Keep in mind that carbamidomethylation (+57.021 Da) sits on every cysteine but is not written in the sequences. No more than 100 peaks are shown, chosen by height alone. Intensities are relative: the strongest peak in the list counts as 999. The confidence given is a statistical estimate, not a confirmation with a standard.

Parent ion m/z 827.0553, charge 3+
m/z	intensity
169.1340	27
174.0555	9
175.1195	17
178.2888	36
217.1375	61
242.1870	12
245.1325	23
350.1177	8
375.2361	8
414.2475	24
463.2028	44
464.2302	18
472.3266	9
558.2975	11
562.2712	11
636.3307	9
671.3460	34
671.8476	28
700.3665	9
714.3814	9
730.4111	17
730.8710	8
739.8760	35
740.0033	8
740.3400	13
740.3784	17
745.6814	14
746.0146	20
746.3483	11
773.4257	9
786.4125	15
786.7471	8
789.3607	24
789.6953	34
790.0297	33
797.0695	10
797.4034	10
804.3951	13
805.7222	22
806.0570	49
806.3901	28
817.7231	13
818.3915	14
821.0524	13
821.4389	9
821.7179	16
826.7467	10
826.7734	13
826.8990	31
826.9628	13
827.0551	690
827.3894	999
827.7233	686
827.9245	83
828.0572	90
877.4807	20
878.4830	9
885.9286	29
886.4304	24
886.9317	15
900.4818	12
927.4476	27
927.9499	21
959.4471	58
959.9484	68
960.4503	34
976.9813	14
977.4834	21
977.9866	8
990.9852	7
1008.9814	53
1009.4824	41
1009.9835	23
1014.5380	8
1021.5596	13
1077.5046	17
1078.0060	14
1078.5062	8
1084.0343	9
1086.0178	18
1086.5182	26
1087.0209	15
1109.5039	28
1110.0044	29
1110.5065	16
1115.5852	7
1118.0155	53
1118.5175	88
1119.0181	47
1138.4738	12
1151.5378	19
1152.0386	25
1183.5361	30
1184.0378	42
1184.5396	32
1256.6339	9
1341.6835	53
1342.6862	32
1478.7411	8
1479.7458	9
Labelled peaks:
mz,ion
175.1195,y1
472.3266,y4
730.4111,y6
877.4807,y7
1014.5380,y8
1115.5852,y9
558.2975,y9++
1341.6835,y11
671.3460,y11++
1478.7411,y12
739.8760,y12++
804.3951,y13++
885.9286,y14++
959.4471,y15++
1008.9814,y16++
1118.0155,y17++
745.6814,y17+++
1183.5361,y18++
789.3607,y18+++
245.1325,b2
463.2028,b3
562.2712,b4
1138.4738,b8
730.8710,y12-H2O++
927.4476,y15-CH4SO++
976.9813,y16-CH4SO++
1086.0178,y17-CH4SO++
1109.5039,y17-NH3++
1151.5378,y18-CH4SO++
217.1375,a2
805.7222,parent-CH4SO+++
821.0524,parent-H2O+++
827.0551,parent+++
350.1177,internal-MW(diox)
671.8476,y11++ M+1
740.3784,y12++ M+1
746.0146,y17+++ M+1
746.3483,y17+++ M+2
789.6953,y18+++ M+1
790.0297,y18+++ M+2
806.0570,parent-CH4SO+++ M+1
806.3901,parent-CH4SO+++ M+2
827.3894,parent+++ M+1
827.7233,parent+++ M+2
828.0572,parent+++ M+3
878.4830,y7 M+1
886.4304,y14++ M+1
886.9317,y14++ M+2
927.9499,y15-CH4SO++ M+1
959.9484,y15++ M+1
960.4503,y15++ M+2
977.4834,y16-CH4SO++ M+1
977.9866,y16-CH4SO++ M+2
1009.4824,y16++ M+1
1009.9835,y16++ M+2
1086.5182,y17-CH4SO++ M+1
1087.0209,y17-CH4SO++ M+2
1110.0044,y17-NH3++ M+1
1110.5065,y17-NH3++ M+2
1118.5175,y17++ M+1
1119.0181,y17++ M+2
1152.0386,y18-CH4SO++ M+1
1184.0378,y18++ M+1
1184.5396,y18++ M+2
1342.6862,y11 M+1
1479.7458,y12 M+1
ID: IMW(diox)VM(ox)YEHPETHFEELALR, 90%
Elemental formula: C112H163N27O33S2; Theoretical neutral mass: 2478.1348 Da; Precursor error: +3.7 ppm; Share of listed intensity explained: 89%; Bond coverage: 14 of 18; Taxon: Escherichia coli; Residues the ladder does not order: P9-E10, L16-L18

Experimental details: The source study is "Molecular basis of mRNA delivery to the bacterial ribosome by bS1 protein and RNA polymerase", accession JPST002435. Sample origin: Escherichia coli. Experimental condition: fraction: peptide SEC fraction 9. The digest was prepared with trypsin. The instrument was Orbitrap Fusion Lumos, and the fragmentation method was HCD.